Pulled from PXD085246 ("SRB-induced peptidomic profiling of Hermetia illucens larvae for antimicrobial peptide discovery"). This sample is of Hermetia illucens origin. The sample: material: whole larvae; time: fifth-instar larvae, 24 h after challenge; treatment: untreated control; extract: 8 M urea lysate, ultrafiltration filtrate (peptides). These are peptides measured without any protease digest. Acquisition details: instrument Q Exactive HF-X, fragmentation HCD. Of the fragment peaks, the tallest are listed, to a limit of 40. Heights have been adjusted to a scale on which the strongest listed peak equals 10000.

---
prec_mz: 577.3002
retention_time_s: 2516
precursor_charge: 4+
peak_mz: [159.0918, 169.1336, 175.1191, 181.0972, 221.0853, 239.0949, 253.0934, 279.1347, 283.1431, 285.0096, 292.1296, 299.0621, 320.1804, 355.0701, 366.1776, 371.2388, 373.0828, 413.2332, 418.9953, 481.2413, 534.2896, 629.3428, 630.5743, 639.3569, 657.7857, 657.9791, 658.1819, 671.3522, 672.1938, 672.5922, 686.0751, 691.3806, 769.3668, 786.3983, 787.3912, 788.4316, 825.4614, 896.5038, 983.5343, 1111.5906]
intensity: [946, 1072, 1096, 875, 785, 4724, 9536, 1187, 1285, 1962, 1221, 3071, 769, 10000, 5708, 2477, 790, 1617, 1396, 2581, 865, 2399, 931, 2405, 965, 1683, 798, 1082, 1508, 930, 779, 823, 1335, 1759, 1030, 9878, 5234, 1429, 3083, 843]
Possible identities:
1) RTIPNGM[Oxidation]VFYQSAPVYYKR | 99%
PTMs: oxidation on M7 | Monoisotopic mass: 2305.1678 Da | Share of listed intensity explained: 26% | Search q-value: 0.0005 | Source protein: Uncharacterized protein (HERILL_LOCUS5158, A0A7R8YS20) | Precursor neutral mass: 2305.172 Da
Assigned peaks: y1+ 175.1191, y4+ 629.3428, y6+ 825.4614, y6++ 413.2332, y7+ 896.5038, y8+ 983.5343, y9+ 1111.5906, b3+ 371.2388, b6+ 639.3569, b6++ 320.1804, b7+ 786.3983, b7-NH3+ 769.3668